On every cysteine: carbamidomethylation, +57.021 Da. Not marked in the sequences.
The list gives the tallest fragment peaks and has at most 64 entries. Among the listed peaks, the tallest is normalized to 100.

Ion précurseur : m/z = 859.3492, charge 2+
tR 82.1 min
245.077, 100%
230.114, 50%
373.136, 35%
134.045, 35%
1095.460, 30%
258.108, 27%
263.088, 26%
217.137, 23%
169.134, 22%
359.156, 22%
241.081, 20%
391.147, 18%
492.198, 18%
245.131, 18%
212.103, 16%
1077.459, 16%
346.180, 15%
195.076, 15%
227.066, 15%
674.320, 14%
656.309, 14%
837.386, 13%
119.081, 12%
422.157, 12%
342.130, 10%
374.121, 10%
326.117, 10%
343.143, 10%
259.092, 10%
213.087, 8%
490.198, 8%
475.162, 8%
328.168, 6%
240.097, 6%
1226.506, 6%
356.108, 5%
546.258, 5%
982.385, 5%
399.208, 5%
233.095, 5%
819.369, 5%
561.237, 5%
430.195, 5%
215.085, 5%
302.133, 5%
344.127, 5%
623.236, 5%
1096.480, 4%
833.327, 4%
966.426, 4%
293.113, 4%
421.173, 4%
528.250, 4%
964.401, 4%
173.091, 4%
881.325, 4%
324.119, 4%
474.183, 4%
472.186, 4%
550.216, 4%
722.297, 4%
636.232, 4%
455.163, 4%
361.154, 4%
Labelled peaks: 134.045: y1 | 263.088: y2 | 391.147: y3 | 492.198: y4 | 623.236: y5 | 881.325: y7 | 245.131: b2 | 346.180: b3 | 546.258: b5 | 674.320: b6 | 837.386: b7 | 966.426: b8 | 1095.460: b9 | 1226.506: b10 | 245.077: y2-H2O | 373.136: y3-H2O | 374.121: y3-NH3 | 474.183: y4-H2O | 475.162: y4-NH3 | 328.168: b3-H2O | 399.208: b4-H2O | 528.250: b5-H2O | 656.309: b6-H2O | 819.369: b7-H2O | 1077.459: b9-H2O | 217.137: a2 | 173.091: internal TA | 212.103: internal TQ-H2O | 215.085: internal MT-H2O | 230.114: internal TQ | 233.095: internal MT | 240.097: internal EQ-H2O | 241.081: internal EE-H2O | 258.108: internal EQ | 259.092: internal EE | 293.113: internal YE | 302.133: internal TAE | 343.143: internal MTQ-H2O | 359.156: internal TQE | 361.154: internal MTQ | 421.173: internal EQY | 422.157: internal YEE | 430.195: internal TAEQ | 490.198: internal EMTQ | 550.216: internal EQYE
Match: LMTAEQYEEMTQED (confidence 99%)
Elemental formula: C70H108N16O30S2 | Monoisotopic mass: 1716.6859 Da | Bond coverage: 11 of 13 | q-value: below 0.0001 | Measured neutral mass: 1716.684 Da | Order taken from the database: L1-M2, A4-E5

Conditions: The study covers Escherichia coli and Bacillus subtilis subsp. subtilis 6051-HGW. Sample conditions: strain: ATCC 6051; material: cells; medium: Bacillus minimal medium with glucose; treatment: glucose-2-13C labeling; dose: 0% 13C2 glucose (natural abundance). Proteins were digested with trypsin. Instrument: Q Exactive Plus (fragmentation by HCD).